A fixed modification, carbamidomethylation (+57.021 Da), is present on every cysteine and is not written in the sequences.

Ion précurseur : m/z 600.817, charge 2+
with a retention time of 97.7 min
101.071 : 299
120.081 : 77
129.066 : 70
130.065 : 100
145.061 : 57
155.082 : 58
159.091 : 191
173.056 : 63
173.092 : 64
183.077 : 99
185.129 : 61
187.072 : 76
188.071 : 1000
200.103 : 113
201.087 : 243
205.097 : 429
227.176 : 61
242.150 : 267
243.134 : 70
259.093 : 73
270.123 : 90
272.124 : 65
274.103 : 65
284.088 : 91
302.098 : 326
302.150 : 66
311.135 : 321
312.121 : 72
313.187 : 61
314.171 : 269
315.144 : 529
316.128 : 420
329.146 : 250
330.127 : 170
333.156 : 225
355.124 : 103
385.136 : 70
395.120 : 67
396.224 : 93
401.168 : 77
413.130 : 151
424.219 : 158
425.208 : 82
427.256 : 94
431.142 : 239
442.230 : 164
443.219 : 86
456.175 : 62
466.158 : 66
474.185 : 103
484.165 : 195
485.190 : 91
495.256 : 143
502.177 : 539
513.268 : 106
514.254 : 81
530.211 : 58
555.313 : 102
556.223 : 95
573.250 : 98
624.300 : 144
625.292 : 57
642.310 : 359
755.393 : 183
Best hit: EAQIAEIIQW (99%)
Theoretical neutral mass: 1199.6186 Da
Matched intensity: 47%
Cleavages seen: 8 of 9
Observed mass: 1199.619 Da
Order taken from the database: E1-A2
Annotation: {"y1": 205.097, "y2": 333.156, "b2": 201.087, "b3": 329.146, "b4": 442.230, "b5": 513.268, "b6": 642.310, "b7": 755.393, "y2-H2O": 315.144, "y2-NH3": 316.128, "b2-H2O": 183.077, "b3-H2O": 311.135, "b3-NH3": 312.121, "b4-H2O": 424.219, "b4-NH3": 425.208, "b5-H2O": 495.256, "b6-H2O": 624.300, "a2": 173.092, "internal AQI": 313.187, "internal IAE": 314.171, "internal IAEI": 427.256, "imm(Q)": 101.071, "imm(W)": 159.091}

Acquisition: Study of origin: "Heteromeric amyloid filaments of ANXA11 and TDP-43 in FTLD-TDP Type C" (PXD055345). This sample is of Homo sapiens origin. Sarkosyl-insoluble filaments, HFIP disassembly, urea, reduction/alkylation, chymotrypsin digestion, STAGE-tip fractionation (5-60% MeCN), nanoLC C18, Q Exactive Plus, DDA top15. Experimental condition: material: prefrontal cortex, sarkosyl-insoluble filament extract; clinical group: FTLD-TDP type C; extract: sarkosyl-insoluble, chymotrypsin digest; fraction: 3. Enzyme: chymotrypsin. The mass spectrometer used was Q Exactive Plus, with HCD as the fragmentation method.